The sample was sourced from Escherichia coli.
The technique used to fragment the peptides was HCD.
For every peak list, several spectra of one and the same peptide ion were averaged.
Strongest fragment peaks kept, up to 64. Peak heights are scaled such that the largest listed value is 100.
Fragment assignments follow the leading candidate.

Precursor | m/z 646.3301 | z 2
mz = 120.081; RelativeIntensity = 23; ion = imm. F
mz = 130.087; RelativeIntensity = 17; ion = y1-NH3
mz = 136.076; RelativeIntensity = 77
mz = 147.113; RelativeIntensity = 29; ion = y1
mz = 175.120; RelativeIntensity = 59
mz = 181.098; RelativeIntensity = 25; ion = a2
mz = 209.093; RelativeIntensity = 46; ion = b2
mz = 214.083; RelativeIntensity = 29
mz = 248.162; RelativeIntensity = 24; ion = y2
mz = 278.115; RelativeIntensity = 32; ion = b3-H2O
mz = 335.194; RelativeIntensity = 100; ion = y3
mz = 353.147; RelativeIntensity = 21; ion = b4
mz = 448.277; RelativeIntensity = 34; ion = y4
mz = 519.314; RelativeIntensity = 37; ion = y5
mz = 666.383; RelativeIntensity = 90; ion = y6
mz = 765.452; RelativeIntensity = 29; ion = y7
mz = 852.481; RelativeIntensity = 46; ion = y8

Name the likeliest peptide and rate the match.
Q(pyro)PSGSSVFALSTK - 99%

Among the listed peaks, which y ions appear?
y1, y2, y3, y4, y5, y6, y7 and y8.

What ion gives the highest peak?
The identity of the m/z 335.194 peak is y3: the last 3 residues (STK), charge 1+.

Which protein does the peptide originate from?
N-acetylmuramoyl-L-alanine amidase AmiC (amiC, P63883), residues 273 to 285.